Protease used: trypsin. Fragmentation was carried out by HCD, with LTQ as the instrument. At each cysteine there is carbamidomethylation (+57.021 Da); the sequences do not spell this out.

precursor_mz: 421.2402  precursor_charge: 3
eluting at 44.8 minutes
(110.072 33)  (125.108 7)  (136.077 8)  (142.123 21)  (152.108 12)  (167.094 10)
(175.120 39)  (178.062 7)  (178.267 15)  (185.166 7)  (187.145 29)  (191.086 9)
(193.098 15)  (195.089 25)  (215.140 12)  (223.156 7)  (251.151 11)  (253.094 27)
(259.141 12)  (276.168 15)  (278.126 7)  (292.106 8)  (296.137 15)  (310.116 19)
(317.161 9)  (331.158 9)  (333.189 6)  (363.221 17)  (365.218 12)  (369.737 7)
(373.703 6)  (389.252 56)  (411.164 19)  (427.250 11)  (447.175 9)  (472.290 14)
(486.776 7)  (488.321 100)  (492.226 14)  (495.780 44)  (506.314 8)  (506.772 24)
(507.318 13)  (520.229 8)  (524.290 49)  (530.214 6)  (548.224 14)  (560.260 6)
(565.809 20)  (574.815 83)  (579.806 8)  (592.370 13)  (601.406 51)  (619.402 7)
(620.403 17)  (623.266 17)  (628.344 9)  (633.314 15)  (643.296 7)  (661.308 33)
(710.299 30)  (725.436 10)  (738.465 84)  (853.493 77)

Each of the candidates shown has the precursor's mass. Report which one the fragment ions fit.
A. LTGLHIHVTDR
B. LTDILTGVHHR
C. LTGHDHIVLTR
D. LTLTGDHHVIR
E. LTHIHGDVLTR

Best fit: C
Totals of matched b and y ions: 6 for A, 4 for B, 15 for C, 4 for D and 7 for E.

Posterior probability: 0.99
Annotated peaks: [(175.120, "y1"), (276.168, "y2"), (389.252, "y3"), (488.321, "y4"), (601.406, "y5"), (738.465, "y6"), (369.737, "y6²⁺"), (853.493, "y7"), (427.250, "y7²⁺"), (495.780, "y8²⁺"), (524.290, "y9²⁺"), (574.815, "y10²⁺"), (215.140, "b2"), (661.308, "b6"), (331.158, "b6²⁺"), (259.141, "y2-NH3"), (486.776, "y8-H2O²⁺"), (565.809, "y10-H2O²⁺"), (643.296, "b6-H2O"), (187.145, "a2"), (633.314, "a6"), (167.094, "internal GH-CO"), (195.089, "internal GH"), (223.156, "internal HI-CO"), (251.151, "internal HI"), (253.094, "internal HD"), (278.126, "internal TGH-H2O"), (296.137, "internal TGH"), (310.116, "internal GHD"), (411.164, "internal TGHD"), (447.175, "internal GHDH"), (110.072, "Imm-H")]